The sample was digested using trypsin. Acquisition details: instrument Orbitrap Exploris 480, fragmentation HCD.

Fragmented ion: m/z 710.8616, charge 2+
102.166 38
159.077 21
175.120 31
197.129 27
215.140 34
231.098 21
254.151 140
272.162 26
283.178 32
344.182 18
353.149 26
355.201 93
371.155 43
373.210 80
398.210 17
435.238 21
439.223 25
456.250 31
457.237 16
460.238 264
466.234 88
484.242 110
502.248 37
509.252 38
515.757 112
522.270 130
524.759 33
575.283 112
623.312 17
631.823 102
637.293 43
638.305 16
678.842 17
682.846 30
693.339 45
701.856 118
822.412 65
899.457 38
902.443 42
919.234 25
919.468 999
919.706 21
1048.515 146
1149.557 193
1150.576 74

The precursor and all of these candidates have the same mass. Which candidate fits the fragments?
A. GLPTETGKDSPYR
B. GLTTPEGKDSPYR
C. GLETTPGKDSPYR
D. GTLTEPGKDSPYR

D, i.e. GTLTEPGKDSPYR. Tally of matched b and y ions: 6 for A, 12 for B, 9 for C and 17 for D.

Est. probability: 99%
Peak labels:
159.077: b2
175.120: y1
197.129: int TL-18
215.140: int TL
231.098: int TE
254.151: b3-18
272.162: b3
283.178: int PGK
344.182: int LTE
355.201: b4-18
373.210: b4
435.238: y3
460.238: y8^2
484.242: b5-18
502.248: b5
515.757: y9-18^2
522.270: y4
524.759: y9^2
575.283: y10^2
623.312: y11-17^2
631.823: y11^2
637.293: y5
701.856: parent-18^2
822.412: y7
899.457: b9
902.443: y8-17
919.468: y8
1048.515: y9
1149.557: y10